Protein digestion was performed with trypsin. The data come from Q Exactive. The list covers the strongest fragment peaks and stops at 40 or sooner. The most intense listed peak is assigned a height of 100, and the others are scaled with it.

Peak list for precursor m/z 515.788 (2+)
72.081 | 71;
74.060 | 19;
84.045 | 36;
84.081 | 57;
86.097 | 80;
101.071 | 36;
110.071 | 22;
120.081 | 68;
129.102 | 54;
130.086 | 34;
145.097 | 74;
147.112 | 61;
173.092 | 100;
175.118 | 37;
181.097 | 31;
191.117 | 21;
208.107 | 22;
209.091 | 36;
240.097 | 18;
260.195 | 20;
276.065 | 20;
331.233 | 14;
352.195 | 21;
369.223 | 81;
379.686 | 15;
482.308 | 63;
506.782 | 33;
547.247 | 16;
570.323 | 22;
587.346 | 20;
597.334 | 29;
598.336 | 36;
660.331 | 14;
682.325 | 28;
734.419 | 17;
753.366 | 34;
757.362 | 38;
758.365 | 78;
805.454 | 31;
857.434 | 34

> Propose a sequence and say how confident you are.
  QPAFQQALK [near certain]

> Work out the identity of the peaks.
147.112 = y1, 260.195 = y2, 331.233 = y3, 587.346 = y5, 734.419 = y6, 805.454 = y7, 129.102 = y1-H2O, 130.086 = y1-NH3, 570.323 = y5-NH3, 208.107 = b2-H2O, 209.091 = b2-NH3, 682.325 = b6-H2O, 753.366 = b7-H2O, 101.071 = a1, 506.782 = prec-H2O++, 84.045 = Imm-Q-NH3, 84.081 = Imm-K-NH3, 86.097 = Imm-L/I, 120.081 = Imm-F

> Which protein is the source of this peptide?
Uncharacterized protein (MEDL_9730, A0A8S3QH11), residues 176 to 184.

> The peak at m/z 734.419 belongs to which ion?
Ion y6 is the peak at m/z 734.419: the last 6 residues (FQQALK), charge 1+.

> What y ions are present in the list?
y1, y2, y3, y5, y6 and y7.

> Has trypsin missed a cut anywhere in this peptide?
No.